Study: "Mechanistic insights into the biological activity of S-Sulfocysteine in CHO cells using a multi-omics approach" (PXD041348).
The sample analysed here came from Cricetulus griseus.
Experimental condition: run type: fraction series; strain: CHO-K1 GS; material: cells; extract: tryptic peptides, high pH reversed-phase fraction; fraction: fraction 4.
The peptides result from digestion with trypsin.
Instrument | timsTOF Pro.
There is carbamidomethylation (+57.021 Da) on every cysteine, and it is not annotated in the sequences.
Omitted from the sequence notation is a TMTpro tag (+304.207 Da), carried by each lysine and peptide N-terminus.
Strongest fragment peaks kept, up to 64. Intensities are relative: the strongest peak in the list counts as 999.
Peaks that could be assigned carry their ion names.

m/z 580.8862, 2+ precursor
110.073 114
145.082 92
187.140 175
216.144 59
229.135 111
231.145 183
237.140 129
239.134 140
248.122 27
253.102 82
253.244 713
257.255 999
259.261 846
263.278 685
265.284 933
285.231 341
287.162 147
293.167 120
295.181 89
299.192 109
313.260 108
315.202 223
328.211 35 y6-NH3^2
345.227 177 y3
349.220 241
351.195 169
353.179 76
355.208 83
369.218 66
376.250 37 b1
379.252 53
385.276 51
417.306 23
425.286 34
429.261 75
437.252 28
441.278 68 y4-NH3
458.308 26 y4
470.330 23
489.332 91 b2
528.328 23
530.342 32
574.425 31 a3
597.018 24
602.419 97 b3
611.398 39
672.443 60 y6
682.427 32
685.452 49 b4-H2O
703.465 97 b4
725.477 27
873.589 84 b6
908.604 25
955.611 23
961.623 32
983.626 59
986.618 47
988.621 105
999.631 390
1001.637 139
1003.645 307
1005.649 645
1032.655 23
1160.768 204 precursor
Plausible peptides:
1) ALLTLGIR (90%)
Mods: only the fixed ones | Chemical formula: C47[13C]7H98N12[15N]2O13 | Bond coverage: 6 of 7 | Neutral mass: 1159.758 Da | Stretches of unproven order: I7-R8